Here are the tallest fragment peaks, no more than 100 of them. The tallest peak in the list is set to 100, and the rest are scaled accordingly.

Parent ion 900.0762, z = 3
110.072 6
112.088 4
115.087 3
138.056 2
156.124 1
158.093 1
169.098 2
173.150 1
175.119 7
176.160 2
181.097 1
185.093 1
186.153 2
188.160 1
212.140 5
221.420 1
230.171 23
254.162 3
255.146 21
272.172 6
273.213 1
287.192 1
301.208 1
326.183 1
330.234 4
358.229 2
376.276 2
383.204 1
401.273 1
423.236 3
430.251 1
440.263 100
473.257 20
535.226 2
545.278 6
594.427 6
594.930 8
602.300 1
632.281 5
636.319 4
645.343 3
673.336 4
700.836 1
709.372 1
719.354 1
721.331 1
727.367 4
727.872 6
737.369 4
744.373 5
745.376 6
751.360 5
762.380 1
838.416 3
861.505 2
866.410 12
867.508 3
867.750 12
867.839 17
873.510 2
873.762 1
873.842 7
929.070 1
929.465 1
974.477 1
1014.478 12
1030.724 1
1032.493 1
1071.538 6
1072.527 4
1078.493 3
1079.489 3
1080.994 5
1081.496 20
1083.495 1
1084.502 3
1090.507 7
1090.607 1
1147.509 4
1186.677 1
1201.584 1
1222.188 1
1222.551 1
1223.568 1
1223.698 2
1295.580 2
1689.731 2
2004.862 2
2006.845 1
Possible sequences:
1) (tmt)-GADYTEPDS(ph)PREPPGGAHDPAPR (confidence 99%)
Mods: a TMT 6/10/11-plex tag on the N-terminus and phosphorylation on S9 | Molecular formula: C109[13C]4H170N32[15N]O42P | Monoisotopic mass: 2697.2023 Da | Precursor error: +1.6 ppm | Species: Mus musculus
Fragment assignments:
440.263: y4
230.171: tag ion
255.146: y2-NH3
473.257: b3
866.410: b6
175.119: y1
1071.538: y11
272.172: y2
745.376: y7-H2O
110.072: Imm-H
727.872: y14(2+) 13C
1080.994: b19-H3PO4(2+)
636.319: b4
1147.509: b9-H3PO4
737.369: b5
112.088: Imm-R-NH3
330.234: a2
727.367: y14(2+)
254.162: y2-H2O
838.416: a6
423.236: y4-NH3
1079.489: b8 13C
1078.493: b8
358.229: b2
169.098: internal PA
535.226: internal PGGAHD
158.093: y1-NH3
700.836: b11-H3PO4(2+)
974.477: y10
709.372: a5
719.354: b5-H2O
326.183: y3-NH3
383.204: internal PRE
287.192: b1

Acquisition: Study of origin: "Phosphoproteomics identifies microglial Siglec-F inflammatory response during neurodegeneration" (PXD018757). The sample was obtained from Mus musculus. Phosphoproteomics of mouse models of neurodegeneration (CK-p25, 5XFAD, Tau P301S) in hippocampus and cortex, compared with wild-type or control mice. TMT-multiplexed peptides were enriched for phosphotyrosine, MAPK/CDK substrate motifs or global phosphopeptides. Sample details: method: TMT labelled, phosphopeptide enrichment, LC-MS/MS. Enzyme used for proteolysis: trypsin. MS/MS fragmentation: HCD.